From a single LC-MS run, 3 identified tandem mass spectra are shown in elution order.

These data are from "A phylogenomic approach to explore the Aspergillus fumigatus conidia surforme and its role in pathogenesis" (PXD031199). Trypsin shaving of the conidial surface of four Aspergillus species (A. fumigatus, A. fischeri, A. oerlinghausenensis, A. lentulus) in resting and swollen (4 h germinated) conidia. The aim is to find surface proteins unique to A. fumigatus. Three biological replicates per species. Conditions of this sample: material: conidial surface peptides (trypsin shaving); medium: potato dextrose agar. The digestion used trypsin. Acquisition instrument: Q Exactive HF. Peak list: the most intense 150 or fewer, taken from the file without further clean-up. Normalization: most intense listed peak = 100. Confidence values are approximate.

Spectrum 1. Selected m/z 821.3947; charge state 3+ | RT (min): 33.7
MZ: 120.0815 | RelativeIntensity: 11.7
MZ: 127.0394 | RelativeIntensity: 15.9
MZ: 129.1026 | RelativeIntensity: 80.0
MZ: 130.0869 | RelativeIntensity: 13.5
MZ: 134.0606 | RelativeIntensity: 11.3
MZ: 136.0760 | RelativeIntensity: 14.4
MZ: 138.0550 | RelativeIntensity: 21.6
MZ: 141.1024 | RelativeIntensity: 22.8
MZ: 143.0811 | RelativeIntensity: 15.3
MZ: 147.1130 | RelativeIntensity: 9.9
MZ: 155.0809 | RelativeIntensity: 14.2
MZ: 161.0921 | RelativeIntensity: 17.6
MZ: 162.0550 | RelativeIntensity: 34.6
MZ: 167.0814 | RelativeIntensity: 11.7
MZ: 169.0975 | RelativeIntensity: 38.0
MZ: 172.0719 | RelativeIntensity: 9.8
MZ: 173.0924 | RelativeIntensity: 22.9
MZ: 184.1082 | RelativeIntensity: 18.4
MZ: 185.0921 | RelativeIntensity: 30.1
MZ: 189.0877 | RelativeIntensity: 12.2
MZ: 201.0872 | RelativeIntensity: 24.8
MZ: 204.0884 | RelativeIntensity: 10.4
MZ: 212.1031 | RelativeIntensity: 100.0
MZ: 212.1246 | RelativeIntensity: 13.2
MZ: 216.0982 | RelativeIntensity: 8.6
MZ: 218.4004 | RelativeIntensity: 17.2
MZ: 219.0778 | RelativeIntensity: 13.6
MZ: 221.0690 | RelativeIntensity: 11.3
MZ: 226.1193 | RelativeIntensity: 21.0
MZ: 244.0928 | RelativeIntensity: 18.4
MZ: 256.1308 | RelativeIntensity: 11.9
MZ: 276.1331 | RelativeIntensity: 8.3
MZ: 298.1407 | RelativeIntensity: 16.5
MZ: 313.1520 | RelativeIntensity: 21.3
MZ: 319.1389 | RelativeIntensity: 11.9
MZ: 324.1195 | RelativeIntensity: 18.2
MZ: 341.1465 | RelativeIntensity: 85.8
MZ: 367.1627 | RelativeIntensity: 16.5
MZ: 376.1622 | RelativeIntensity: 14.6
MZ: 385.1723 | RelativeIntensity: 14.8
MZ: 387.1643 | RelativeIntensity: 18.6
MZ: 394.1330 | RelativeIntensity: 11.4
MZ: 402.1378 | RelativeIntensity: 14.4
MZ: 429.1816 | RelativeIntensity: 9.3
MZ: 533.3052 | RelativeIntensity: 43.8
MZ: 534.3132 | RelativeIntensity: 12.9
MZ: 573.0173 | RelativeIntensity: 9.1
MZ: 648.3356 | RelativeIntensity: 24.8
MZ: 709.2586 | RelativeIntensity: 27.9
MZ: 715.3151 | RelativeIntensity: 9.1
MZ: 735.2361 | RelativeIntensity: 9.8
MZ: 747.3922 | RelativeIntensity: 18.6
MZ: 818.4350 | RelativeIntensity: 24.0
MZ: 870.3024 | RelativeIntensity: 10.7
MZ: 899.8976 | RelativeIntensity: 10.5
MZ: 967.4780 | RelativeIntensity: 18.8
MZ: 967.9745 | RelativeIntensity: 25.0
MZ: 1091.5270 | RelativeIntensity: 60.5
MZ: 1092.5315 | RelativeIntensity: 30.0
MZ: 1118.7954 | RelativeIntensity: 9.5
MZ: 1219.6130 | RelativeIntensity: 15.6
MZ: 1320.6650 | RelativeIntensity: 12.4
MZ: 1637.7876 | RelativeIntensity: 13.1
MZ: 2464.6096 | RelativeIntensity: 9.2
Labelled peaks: 533.3052 [y5] | 648.3356 [y6 +D] | 747.3922 [y7 +V] | 818.4350 [y8 +A] | 1091.5270 [y11 +GSE] | 1219.6130 [y12 +K] | 1320.6650 [y13 +T] | 967.4780 [y20++] | 189.0877 [b2 +ST] | 161.0921 [a2] | 534.3132 [y5 isotope] | 967.9745 [y20++ isotope] | 1092.5315 [y11 isotope]
Assignment: STPNEPAESGTATKGSEAVDSTLGR
Estimated probability: 0.90
Close rivals: none close
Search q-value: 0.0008 | Measured neutral mass: 2461.162 Da | Specificity: one end was not made by the enzyme

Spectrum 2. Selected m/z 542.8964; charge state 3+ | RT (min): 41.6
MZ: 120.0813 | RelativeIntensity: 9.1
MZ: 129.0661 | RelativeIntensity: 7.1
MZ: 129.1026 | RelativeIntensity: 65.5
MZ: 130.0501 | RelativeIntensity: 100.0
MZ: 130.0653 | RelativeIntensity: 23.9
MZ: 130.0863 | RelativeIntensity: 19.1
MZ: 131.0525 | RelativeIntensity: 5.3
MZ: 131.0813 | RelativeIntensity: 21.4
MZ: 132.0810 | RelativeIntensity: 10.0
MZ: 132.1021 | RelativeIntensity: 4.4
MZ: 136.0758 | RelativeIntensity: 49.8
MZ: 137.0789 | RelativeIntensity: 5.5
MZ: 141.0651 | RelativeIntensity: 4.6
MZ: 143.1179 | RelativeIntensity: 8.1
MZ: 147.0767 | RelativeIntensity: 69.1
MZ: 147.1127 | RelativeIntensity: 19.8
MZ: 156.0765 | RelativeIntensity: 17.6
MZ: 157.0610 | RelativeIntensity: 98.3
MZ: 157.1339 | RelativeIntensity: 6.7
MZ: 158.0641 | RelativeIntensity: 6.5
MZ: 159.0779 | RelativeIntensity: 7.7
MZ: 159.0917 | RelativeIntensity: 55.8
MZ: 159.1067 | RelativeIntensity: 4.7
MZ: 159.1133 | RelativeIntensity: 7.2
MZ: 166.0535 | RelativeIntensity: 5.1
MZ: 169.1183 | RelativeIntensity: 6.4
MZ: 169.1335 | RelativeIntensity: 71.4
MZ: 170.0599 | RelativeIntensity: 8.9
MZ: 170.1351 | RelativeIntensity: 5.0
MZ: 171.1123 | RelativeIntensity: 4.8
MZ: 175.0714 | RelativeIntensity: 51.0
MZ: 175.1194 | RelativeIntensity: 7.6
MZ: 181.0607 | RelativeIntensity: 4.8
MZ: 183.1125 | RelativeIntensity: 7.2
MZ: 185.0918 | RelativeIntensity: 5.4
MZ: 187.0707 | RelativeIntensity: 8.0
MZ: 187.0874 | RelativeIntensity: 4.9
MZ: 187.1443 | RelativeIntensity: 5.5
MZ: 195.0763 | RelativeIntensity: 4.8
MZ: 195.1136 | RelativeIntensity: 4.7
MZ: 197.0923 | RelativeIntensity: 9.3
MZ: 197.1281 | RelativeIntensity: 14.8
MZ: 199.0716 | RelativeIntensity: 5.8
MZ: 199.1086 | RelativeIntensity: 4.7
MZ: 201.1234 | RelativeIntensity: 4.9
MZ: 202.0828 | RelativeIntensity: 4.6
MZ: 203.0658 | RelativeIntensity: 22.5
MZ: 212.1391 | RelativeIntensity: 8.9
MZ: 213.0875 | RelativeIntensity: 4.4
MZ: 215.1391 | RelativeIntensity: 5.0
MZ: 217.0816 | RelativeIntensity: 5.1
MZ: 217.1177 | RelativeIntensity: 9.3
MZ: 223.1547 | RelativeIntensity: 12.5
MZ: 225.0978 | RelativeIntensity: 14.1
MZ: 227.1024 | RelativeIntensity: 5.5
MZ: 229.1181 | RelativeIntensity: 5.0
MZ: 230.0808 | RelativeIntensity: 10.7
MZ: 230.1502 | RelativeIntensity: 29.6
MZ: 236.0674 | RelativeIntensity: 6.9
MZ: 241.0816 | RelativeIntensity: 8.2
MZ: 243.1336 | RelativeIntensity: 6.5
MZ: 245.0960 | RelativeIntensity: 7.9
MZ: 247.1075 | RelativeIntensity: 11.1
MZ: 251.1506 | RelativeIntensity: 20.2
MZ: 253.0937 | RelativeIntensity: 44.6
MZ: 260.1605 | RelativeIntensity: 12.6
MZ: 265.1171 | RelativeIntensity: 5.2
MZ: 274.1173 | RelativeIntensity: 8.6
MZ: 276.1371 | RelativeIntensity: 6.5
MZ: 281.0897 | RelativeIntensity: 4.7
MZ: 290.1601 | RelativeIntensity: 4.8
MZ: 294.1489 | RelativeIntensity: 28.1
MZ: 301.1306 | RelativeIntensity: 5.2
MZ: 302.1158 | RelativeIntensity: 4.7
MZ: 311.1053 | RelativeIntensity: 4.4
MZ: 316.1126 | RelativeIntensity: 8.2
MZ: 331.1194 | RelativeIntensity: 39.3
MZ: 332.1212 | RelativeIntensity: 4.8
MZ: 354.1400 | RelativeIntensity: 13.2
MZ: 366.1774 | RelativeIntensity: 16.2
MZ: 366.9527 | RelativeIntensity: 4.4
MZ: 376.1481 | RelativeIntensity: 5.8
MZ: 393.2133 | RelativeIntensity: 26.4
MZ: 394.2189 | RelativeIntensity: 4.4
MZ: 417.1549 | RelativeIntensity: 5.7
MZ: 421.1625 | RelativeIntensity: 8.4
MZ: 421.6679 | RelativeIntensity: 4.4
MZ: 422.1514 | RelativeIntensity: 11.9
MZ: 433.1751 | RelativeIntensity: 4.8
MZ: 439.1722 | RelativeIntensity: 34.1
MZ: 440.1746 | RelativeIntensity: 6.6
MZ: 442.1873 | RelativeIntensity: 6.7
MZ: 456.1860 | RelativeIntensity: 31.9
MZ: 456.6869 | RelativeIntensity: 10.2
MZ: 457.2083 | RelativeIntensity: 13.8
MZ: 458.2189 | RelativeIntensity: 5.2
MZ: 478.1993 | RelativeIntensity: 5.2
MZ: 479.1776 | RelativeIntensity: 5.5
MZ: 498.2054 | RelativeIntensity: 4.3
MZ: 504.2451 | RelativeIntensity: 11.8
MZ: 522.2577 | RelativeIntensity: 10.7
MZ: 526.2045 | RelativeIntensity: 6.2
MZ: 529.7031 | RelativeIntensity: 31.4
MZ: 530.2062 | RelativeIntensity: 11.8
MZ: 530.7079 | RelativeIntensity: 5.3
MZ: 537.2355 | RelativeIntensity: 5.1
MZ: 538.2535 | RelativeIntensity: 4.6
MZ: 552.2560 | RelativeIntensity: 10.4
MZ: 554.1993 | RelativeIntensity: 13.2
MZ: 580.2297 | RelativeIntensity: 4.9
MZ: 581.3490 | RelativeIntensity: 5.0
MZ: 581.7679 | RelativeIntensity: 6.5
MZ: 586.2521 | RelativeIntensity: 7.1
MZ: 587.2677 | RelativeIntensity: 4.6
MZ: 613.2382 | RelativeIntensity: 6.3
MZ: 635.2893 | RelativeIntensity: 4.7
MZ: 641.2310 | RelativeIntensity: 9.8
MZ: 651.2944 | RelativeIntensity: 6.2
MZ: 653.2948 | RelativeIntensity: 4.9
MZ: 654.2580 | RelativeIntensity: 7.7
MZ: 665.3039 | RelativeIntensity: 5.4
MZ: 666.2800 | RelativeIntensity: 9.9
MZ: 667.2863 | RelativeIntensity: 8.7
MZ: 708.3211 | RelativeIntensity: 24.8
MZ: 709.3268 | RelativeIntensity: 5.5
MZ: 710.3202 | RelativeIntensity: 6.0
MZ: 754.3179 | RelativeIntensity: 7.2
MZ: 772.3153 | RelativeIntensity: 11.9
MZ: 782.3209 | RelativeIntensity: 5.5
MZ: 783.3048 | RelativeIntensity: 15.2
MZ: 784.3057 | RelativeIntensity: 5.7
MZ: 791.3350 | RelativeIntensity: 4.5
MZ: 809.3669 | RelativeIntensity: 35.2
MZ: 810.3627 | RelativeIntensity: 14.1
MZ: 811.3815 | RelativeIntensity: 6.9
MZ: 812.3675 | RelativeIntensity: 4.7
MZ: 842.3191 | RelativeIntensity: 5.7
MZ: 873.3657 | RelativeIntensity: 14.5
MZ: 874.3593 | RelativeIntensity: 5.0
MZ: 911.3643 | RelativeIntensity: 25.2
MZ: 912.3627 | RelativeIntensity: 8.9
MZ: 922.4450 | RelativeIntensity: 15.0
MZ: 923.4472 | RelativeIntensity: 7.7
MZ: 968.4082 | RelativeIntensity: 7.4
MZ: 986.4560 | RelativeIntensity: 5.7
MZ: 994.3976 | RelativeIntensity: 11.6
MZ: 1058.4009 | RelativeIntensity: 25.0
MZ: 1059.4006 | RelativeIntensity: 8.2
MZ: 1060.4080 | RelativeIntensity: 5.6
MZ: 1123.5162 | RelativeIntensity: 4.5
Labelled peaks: 147.1127 [y1 +K] | 294.1489 [y2 +M(+15.99)] | 457.2083 [y3 +Y] | 586.2521 [y4 +E] | 772.3153 [y6 +GE] | 873.3657 [y7 +T] | 986.4560 [y8 +L] | 1123.5162 [y9 +H] | 203.0658 [b2 +SD] | 641.2310 [b5 +WDH] | 754.3179 [b6 +L] | 129.1026 [y1-H2O] | 130.0863 [y1-NH3] | 230.1502 [y2-CH4SO] | 276.1371 [y2-H2O] | 393.2133 [y3-CH4SO] | 522.2577 [y4-CH4SO] | 651.2944 [y5-CH4SO] | 708.3211 [y6-CH4SO] | 809.3669 [y7-CH4SO] | 922.4450 [y8-CH4SO] | 175.0714 [a2] | 613.2382 [a5] | 136.0758 [Y immonium] | 159.0917 [W immonium] | 137.0789 [Y immonium isotope] | 394.2189 [y3-CH4SO isotope] | 709.3268 [y6-CH4SO isotope] | 923.4472 [y8-CH4SO isotope]
Assignment: SDWDHLTGEEYM(+15.99)K
Estimated probability: 0.95
Close rivals: none close
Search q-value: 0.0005 | Measured neutral mass: 1625.667 Da | Specificity: one end was not made by the enzyme

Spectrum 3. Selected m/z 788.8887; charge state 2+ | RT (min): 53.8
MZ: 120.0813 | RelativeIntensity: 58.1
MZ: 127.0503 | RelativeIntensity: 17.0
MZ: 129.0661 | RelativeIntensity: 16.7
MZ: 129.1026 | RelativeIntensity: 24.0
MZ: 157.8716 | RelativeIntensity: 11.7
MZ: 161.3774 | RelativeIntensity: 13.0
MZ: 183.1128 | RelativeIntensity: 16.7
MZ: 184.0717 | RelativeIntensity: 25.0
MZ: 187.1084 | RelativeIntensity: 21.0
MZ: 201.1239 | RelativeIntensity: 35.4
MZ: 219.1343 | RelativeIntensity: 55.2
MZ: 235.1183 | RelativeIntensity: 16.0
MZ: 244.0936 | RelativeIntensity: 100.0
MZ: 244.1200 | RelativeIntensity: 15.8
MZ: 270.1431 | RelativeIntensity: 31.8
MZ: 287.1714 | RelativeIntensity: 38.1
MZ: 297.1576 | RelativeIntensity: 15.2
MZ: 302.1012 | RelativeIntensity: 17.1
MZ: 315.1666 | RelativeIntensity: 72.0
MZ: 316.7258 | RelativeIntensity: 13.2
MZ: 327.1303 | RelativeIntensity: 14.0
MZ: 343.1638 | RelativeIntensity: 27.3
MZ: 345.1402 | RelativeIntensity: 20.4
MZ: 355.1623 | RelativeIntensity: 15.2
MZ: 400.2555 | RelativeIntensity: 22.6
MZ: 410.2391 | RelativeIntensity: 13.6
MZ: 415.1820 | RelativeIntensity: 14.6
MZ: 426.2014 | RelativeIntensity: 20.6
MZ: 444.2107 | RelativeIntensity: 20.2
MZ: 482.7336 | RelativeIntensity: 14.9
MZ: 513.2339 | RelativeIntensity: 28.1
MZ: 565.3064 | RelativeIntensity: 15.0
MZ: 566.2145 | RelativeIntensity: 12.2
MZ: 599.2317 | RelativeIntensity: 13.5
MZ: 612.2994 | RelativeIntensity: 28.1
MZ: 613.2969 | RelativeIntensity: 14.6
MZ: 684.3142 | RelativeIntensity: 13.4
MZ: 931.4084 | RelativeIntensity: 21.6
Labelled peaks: 219.1343 [y2 +LS] | 129.0661 [b2 +AG] | 244.0936 [b3 +D] | 343.1638 [b4 +V] | 444.2107 [b5 +T] | 931.4084 [b10] | 201.1239 [y2-H2O] | 426.2014 [b5-H2O] | 513.2339 [b6-H2O] | 612.2994 [b7-H2O] | 315.1666 [a4] | 302.1012 [int DEG] | 415.1820 [int DEGI] | 613.2969 [b7-H2O isotope]
Assignment: AGDVTSVDEGIGSGLLS
Estimated probability: 0.90
Close rivals: none close
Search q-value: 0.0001 | Measured neutral mass: 1575.763 Da | Specificity: one end was not made by the enzyme